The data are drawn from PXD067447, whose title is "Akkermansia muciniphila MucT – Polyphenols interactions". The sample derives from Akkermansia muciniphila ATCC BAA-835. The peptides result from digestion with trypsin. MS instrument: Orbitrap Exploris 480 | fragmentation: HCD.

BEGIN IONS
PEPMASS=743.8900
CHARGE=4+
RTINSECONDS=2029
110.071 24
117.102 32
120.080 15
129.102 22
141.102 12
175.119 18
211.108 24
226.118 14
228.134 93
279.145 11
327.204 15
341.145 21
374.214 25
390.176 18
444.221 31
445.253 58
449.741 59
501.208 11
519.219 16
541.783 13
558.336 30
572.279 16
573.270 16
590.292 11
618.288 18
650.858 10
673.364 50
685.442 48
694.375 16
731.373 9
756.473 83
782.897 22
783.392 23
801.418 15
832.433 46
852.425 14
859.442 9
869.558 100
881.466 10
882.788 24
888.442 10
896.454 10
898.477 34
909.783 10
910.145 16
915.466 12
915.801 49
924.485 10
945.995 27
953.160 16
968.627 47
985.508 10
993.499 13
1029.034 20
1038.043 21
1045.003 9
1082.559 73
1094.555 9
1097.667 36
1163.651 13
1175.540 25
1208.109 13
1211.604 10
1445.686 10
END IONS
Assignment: VQVADLLRPNGNLHSFEPSPQDIAAAGR
Posterior probability: 0.99
Precursor mass error: +1.5 ppm
Intensity explained: 49%
From protein: Periplasmic solute binding protein (Amuc_0053, B2ULB0)
Ion assignments:
110.071	H immonium
120.080	F immonium
175.119	y1
211.108	b2-NH3
226.118	int. PQ
228.134	b2
327.204	b3
341.145	int. PQD
374.214	y4
445.253	y5
449.741	y9++
501.208	int. HSFE
541.783	y11++
558.336	y6
673.364	y7
801.418	y8
881.466	b16++
882.788	y25+++
898.477	y9
915.801	y26+++
945.995	b17++
985.508	y10
1029.034	b19-H2O++
1038.043	b19++
1082.559	y11
1163.651	b11
1208.109	b22++
1211.604	y12
Probable second peptide in the scan: FGGQEVIAGNIIIR, 2+, precursor 743.92. Ions: b4 390.176, b5 519.219, b6 618.288, b7 731.373, y7 756.473, y8 869.558, y9 968.627, y10 1097.667